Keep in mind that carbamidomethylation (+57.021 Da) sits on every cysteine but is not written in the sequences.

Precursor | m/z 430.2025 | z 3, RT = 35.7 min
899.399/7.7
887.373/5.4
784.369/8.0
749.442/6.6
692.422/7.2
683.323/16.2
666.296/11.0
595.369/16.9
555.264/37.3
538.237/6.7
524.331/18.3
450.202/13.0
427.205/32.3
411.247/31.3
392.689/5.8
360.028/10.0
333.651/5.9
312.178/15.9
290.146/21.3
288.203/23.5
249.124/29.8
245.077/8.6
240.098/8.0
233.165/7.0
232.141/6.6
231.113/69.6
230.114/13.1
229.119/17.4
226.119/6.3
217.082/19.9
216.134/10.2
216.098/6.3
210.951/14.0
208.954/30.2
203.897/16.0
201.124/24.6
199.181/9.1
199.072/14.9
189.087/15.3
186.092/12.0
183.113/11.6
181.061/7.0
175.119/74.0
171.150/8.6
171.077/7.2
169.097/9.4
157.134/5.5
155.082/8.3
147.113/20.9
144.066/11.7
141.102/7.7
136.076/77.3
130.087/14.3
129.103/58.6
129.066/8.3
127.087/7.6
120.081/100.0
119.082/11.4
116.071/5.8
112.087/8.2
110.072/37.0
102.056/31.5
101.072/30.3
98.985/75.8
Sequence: EFLDTQQHDR, confident
Precursor error: +1.0 ppm
Intensity explained: 37%
Cleavages seen: 7 of 9
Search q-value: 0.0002
Assignments: 101.072 = Q immonium; 102.056 = a1; 110.072 = H immonium; 112.087 = R-NH3 immonium; 120.081 = F immonium; 175.119 = y1; 249.124 = a2; 290.146 = y2; 333.651 = y5-NH3²⁺; 392.689 = y6²⁺; 427.205 = y3; 450.202 = y7²⁺; 538.237 = y4-NH3; 555.264 = y4; 666.296 = y5-NH3; 683.323 = y5; 784.369 = y6; 899.399 = y7

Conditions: Digest: trypsin. MS instrument: Q Exactive.